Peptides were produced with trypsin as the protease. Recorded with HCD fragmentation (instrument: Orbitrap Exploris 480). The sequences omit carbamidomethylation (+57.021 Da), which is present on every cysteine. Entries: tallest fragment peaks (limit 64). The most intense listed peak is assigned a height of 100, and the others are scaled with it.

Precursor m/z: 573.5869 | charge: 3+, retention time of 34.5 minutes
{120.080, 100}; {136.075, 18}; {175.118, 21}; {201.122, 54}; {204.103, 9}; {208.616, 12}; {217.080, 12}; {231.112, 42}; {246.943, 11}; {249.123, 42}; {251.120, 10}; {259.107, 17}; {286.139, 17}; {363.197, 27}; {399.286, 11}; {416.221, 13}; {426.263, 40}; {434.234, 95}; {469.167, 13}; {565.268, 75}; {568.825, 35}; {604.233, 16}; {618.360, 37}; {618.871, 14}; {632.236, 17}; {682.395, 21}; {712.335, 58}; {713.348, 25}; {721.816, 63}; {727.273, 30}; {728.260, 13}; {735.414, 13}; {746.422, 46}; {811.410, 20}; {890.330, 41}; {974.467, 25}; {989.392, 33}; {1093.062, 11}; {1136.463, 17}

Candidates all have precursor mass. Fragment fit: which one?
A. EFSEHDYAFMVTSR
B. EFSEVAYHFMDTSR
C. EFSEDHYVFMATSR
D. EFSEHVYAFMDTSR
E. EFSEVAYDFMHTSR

(C)

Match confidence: 0.99
What each peak is:
* 120.080 = imm. F
* 136.075 = imm. Y
* 175.118 = y1
* 208.616 = y4-H2O^2+
* 217.080 = int SE
* 249.123 = a2
* 259.107 = b2-H2O
* 363.197 = y3
* 416.221 = y4-H2O
* 434.234 = y4
* 469.167 = int SEDH
* 565.268 = y5
* 712.335 = y6
* 721.816 = y12^2+
* 727.273 = b6-H2O
* 811.410 = y7
* 890.330 = b7-H2O
* 974.467 = y8
* 989.392 = b8-H2O
* 1136.463 = b9-H2O